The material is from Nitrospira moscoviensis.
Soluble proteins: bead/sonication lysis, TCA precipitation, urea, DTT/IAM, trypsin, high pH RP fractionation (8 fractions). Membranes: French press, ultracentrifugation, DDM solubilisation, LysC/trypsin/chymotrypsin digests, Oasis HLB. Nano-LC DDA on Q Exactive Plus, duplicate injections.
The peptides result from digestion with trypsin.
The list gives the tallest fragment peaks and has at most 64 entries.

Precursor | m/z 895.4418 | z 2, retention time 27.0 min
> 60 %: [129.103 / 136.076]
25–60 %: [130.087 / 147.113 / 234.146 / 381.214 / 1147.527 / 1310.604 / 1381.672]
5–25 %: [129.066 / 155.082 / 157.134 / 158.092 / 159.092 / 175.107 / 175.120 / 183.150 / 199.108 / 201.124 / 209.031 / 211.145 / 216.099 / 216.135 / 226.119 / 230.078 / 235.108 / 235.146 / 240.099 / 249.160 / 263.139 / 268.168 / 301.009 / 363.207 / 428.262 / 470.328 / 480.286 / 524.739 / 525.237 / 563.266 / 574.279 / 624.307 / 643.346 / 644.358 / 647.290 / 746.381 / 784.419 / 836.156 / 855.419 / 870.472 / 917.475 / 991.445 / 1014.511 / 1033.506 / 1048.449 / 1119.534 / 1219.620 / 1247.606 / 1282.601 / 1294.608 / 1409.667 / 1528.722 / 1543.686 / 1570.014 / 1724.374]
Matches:
1. DNWYRGAQGVYVFSK - 0.99
PTMs: none
Mass error: +6.0 ppm
Bond coverage: 8 of 14
Protein's organism: Nitrospira moscoviensis
Observed mass: 1788.869 Da
What each peak is: 129.07 [GA internal] | 129.10 [y1-H2O+] | 130.09 [y1-NH3+] | 136.08 [imm(Y)] | 147.11 [y1+] | 159.09 [imm(W)] | 216.14 [y2-H2O+] | 230.08 [b2+] | 234.15 [y2+] | 235.11 [FS internal] | 235.15 [VY-CO internal] | 263.14 [VY internal] | 363.21 [y3-H2O+] | 381.21 [y3+] | 480.29 [y4+] | 524.74 [b9++] | 525.24 [b9++ isotope] | 643.35 [y5+] | 647.29 [b11-NH3++] | 991.45 [b8+] | 1048.45 [b9+] | 1119.53 [a10+] | 1147.53 [b10+] | 1282.60 [a11+] | 1310.60 [b11+] | 1381.67 [a12+] | 1409.67 [b12+]